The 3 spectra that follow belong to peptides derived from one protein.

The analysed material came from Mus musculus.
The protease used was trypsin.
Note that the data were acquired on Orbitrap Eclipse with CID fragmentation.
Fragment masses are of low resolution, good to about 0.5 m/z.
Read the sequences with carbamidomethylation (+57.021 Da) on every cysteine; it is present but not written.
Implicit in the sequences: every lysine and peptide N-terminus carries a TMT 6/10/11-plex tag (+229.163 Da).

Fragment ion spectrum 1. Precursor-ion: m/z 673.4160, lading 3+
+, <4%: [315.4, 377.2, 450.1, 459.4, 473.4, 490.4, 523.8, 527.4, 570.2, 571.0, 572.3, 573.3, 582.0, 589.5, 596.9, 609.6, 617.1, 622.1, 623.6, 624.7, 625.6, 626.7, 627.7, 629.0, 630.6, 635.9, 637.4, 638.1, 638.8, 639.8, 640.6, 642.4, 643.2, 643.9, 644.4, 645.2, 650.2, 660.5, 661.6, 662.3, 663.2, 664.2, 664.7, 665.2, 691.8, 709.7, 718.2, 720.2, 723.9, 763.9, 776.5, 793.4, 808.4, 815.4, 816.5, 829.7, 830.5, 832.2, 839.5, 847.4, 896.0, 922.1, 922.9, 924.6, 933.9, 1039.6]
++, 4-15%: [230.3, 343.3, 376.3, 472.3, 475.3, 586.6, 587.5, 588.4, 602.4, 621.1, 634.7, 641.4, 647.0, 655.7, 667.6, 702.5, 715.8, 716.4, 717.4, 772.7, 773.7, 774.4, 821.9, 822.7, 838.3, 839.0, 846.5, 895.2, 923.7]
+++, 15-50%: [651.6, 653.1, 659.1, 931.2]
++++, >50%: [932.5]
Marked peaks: b1 at 343.3 | y1 at 376.3 | y1 isotope at 377.2 | b2 at 472.3 | b2 isotope at 473.4 | y2 at 475.3 | y3 at 588.4 | y3 isotope at 589.5 | y6(2+) at 602.4 | b7(2+) at 651.6 | y7(2+) at 659.1 | b4 at 702.5 | b9(2+) at 772.7 | y9(2+) at 774.4 | y10(2+) at 838.3 | y5 at 846.5 | y5 isotope at 847.4
Shortlist:
- IETELKEELVK (prob. 99%)

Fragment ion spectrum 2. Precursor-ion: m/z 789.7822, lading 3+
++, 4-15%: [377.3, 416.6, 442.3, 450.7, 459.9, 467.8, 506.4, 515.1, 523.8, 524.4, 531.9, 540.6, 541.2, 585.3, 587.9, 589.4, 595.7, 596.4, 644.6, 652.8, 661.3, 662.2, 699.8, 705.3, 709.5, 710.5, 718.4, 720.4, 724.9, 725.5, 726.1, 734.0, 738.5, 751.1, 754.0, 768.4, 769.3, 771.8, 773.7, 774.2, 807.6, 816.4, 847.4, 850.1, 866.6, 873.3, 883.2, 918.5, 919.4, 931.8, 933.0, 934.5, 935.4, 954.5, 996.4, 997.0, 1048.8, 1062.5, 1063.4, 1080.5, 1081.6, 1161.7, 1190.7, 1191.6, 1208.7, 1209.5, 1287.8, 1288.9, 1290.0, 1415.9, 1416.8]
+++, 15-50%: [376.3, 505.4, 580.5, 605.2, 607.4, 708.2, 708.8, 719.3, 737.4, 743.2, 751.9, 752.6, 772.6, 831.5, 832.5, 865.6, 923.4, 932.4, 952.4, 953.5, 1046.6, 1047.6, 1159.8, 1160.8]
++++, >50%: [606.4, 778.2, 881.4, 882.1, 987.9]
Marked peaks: y1 at 376.3 | y1 isotope at 377.3 | b2 at 442.3 | b6(2+) at 459.9 | y2 at 505.4 | y2 isotope at 506.4 | b8(2+) at 580.5 | y8(2+) at 605.2 | y3 at 606.4 | y3 isotope at 607.4 | b9(2+) at 644.6 | y9(2+) at 661.3 | b10(2+) at 708.8 | b4 at 718.4 | y4-H2O at 719.3 | y10(2+) at 725.5 | y4 at 737.4 | y4 isotope at 738.5 | b11-H2O(2+) at 743.2 | b11(2+) at 751.9 | b12(2+) or y12-H2O(2+) at 816.4 | b5 at 831.5 | b5 isotope at 832.5 | y5 at 865.6 | y5 isotope at 866.6 | b13(2+) at 881.4 | y13(2+) at 882.1 | b6 at 918.5 | b14(2+) at 932.4 | y6-H2O at 934.5 | y6-H2O isotope at 935.4 | y6 at 952.4 | y6 isotope at 953.5 | b15(2+) at 997.0 | b7 at 1046.6 | b7 isotope at 1047.6 | y7 at 1080.5 | y7 isotope at 1081.6 | b8 at 1159.8 | b8 isotope at 1160.8 | y8 at 1208.7 | b9 at 1287.8 | b9 isotope at 1288.9 | b10 at 1415.9 | b10 isotope at 1416.8
Shortlist:
- VLYLLSQLQQSQMTEK (prob. 99%)

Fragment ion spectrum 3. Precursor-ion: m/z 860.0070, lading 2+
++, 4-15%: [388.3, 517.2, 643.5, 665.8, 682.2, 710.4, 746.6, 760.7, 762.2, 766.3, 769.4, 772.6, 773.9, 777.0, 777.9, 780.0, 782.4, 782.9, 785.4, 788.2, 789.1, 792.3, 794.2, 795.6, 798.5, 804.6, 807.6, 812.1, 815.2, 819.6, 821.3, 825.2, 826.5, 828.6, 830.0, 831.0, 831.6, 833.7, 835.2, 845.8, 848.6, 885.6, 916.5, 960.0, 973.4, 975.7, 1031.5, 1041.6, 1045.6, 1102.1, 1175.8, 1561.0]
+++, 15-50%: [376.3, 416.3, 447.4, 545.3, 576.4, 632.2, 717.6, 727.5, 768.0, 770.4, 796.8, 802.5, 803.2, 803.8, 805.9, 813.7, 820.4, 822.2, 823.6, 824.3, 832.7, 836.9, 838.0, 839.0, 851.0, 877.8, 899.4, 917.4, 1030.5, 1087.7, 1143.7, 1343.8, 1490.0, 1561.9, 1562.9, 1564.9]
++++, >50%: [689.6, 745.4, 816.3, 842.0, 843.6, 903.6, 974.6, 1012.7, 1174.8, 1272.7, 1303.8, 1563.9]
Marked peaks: y1 at 376.3 | a1 at 388.3 | b1 at 416.3 | y2 at 447.4 | a2 at 517.2 | b2 at 545.3 | y3 at 576.4 | b3 at 632.2 | y4 at 689.6 | b4-H2O at 727.5 | b4 at 745.4 | b4 isotope at 746.6 | b5-H2O at 798.5 | y5 at 802.5 | precursor-H2O(2+) at 851.0 | y6-H2O at 885.6 | b6-H2O at 899.4 | y6 at 903.6 | b6 at 917.4 | y7 at 974.6 | y7 isotope at 975.7 | b7 at 1030.5 | b7 isotope at 1031.5 | y8 at 1087.7 | b8 at 1143.7 | y9 at 1174.8 | y9 isotope at 1175.8 | b9 at 1272.7 | y10 at 1303.8 | b10 at 1343.8
Shortlist:
- WESIATILEAK (prob. 99%)

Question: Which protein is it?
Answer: Chromosome-associated kinesin KIF4 (Kif4, P33174).

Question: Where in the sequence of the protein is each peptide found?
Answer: WESIATILEAK (855-865), IETELKEELVK (913-923), VLYLLSQLQQSQMTEK (932-947).

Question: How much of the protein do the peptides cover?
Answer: Of the 1231 residues in the protein, the peptides cover 38, or 3%.